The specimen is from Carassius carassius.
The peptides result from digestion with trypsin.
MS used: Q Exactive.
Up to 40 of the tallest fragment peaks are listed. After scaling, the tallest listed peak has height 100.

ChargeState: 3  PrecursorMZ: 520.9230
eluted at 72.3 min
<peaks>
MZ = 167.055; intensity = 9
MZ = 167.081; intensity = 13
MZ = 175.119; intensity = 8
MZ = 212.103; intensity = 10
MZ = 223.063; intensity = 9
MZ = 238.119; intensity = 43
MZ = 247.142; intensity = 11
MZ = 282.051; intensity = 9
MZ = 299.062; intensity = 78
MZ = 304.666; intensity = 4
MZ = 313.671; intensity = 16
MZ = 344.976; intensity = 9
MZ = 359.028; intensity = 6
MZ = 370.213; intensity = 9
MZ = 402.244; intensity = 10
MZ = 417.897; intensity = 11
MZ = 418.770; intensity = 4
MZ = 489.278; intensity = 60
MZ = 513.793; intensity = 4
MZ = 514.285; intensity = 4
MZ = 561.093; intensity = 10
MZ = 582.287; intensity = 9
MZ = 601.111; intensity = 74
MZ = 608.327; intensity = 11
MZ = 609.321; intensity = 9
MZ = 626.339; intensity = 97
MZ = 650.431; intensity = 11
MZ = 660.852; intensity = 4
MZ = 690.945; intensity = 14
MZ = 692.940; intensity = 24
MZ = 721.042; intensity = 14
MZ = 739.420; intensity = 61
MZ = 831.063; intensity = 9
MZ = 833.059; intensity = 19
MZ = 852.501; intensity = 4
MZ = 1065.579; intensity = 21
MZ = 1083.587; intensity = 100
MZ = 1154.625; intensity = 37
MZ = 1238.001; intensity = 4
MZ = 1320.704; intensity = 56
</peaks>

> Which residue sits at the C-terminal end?
Arginine, i.e. R.

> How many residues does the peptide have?
Number of residues: 15.

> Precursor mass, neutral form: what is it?
Evaluating 3 × (m/z − 1.00728) gives 1559.747 Da.

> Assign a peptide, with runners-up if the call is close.
AAS[Phospho]PAGSSILHSLNR
Assignment confidence: secure, 98%
Alternative assignments: none in contention

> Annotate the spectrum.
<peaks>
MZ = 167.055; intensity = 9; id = n/a
MZ = 167.081; intensity = 13; id = n/a
MZ = 175.119; intensity = 8; id = y1
MZ = 212.103; intensity = 10; id = b3-H3PO4
MZ = 223.063; intensity = 9; id = n/a
MZ = 238.119; intensity = 43; id = n/a
MZ = 247.142; intensity = 11; id = n/a
MZ = 282.051; intensity = 9; id = n/a
MZ = 299.062; intensity = 78; id = n/a
MZ = 304.666; intensity = 4; id = y5-H2O++
MZ = 313.671; intensity = 16; id = y5++
MZ = 344.976; intensity = 9; id = n/a
MZ = 359.028; intensity = 6; id = n/a
MZ = 370.213; intensity = 9; id = y6++
MZ = 402.244; intensity = 10; id = y3
MZ = 417.897; intensity = 11; id = y12+++
MZ = 418.770; intensity = 4; id = n/a
MZ = 489.278; intensity = 60; id = y4
MZ = 513.793; intensity = 4; id = y9++
MZ = 514.285; intensity = 4; id = n/a
MZ = 561.093; intensity = 10; id = n/a
MZ = 582.287; intensity = 9; id = n/a
MZ = 601.111; intensity = 74; id = n/a
MZ = 608.327; intensity = 11; id = y5-H2O
MZ = 609.321; intensity = 9; id = n/a
MZ = 626.339; intensity = 97; id = y5
MZ = 650.431; intensity = 11; id = n/a
MZ = 660.852; intensity = 4; id = y13-H3PO4++
MZ = 690.945; intensity = 14; id = n/a
MZ = 692.940; intensity = 24; id = n/a
MZ = 721.042; intensity = 14; id = n/a
MZ = 739.420; intensity = 61; id = y6
MZ = 831.063; intensity = 9; id = n/a
MZ = 833.059; intensity = 19; id = n/a
MZ = 852.501; intensity = 4; id = y7
MZ = 1065.579; intensity = 21; id = y10-H2O
MZ = 1083.587; intensity = 100; id = y10
MZ = 1154.625; intensity = 37; id = y11
MZ = 1238.001; intensity = 4; id = n/a
MZ = 1320.704; intensity = 56; id = y13-H3PO4
</peaks>